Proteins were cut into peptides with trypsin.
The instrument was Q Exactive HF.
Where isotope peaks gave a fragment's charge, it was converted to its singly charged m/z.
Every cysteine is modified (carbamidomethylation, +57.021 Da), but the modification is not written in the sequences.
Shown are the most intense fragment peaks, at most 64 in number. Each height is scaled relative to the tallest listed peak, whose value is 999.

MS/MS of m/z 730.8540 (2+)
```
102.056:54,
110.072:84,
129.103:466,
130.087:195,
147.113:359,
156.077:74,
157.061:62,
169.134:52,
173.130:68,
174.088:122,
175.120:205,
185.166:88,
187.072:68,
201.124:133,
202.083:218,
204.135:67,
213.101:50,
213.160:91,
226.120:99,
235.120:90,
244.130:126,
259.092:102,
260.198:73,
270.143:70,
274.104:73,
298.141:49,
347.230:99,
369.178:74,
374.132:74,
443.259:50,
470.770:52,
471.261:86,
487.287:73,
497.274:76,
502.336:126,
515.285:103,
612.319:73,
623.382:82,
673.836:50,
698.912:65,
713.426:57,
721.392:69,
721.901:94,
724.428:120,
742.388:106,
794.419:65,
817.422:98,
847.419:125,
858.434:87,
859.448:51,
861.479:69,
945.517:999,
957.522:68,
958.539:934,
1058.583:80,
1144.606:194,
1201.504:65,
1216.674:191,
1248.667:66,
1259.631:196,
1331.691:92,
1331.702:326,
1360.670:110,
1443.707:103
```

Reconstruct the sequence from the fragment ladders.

In neutral form, the 2+ precursor at m/z 730.8540 has a mass of 1459.693 Da.

Starting from water plus a proton (19.018), the y series reads from the C-terminus:
y1 147.113: +128.095 = K
y2 260.198: +113.085 = L/I
y3 347.230: +87.032 = S
y5 623.382: +276.152 = maybe L/I + Y; order not shown
y6 724.428: +101.046 = T
y7 861.479: +137.051 = H
y8 958.539: +97.060 = P
y? 1144.606: +186.067 = maybe W, or A + D, or E + G; order not shown
y? 1259.631: +115.025 = D
Whole peptide (MH+) minus the last y ion: 201.07 = maybe N + S; order not shown

b series read N-terminus first; origin at a proton (1.007):
b2 202.083: +201.076 = maybe N + S; order not shown
b4 374.132: +172.049 = maybe D + G; order not shown

Between the cleavages of b 374.132 and y 1144.606, by the precursor mass: 57.03 = G
Between the cleavages of b 374.132 and y 958.539, by the precursor mass: 129.04 = E

What the steps support is [gap 201.076]DGEPHT[gap 276.152]SLK; they leave the rest open. I and L are not distinguished.

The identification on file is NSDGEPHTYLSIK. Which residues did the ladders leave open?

201.076 Da is NS, whose residues add up to 201.075.
276.152 Da is YL, whose residues add up to 276.147.
Its calculated mass is 1459.694 Da, and the precursor gives 1459.693.

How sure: 0.99
Peak assignments: 102.056 immonium E, 110.072 immonium H, 129.103 y1-H2O, 130.087 y1-NH3, 147.113 y1, 174.088 a2, 202.083 b2, 260.198 y2, 347.230 y3, 374.132 b4, 470.770 y8-H2O++, 471.261 y8-NH3++, 612.319 internal PHTYL, 623.382 y5, 673.836 y12++, 724.428 y6, 861.479 y7, 958.539 y8, 1144.606 y10, 1259.631 y11